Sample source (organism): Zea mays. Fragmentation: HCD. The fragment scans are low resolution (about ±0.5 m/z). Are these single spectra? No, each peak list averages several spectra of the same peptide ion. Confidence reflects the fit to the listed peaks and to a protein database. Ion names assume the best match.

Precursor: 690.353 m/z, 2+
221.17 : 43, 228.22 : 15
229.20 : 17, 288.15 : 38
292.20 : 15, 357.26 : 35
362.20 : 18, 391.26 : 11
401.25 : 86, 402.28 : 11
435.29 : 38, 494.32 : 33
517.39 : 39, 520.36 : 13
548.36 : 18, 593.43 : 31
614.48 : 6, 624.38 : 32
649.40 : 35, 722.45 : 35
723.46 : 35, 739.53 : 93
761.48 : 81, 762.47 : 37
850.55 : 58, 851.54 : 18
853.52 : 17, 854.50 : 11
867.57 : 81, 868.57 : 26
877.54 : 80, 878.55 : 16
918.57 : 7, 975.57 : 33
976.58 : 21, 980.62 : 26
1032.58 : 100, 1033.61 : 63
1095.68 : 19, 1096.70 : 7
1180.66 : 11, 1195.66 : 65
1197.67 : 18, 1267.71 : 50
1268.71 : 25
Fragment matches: 517.39 is y4, 761.48 is y6, 975.57 is y8, 1032.58 is y9, 1195.66 is y10, 762.47 is y6 iso1, 1033.61 is y9 iso1
Putative IDs:
  AIYGVDIMLDNR: 0.99
Mods: none
Molecular formula: C60H98N16O19S
Theoretical neutral mass: 1378.6915 Da
Explained intensity: 27%
Order not shown by the fragments: A1-I2, V5-D6, I7-M8, L9-R12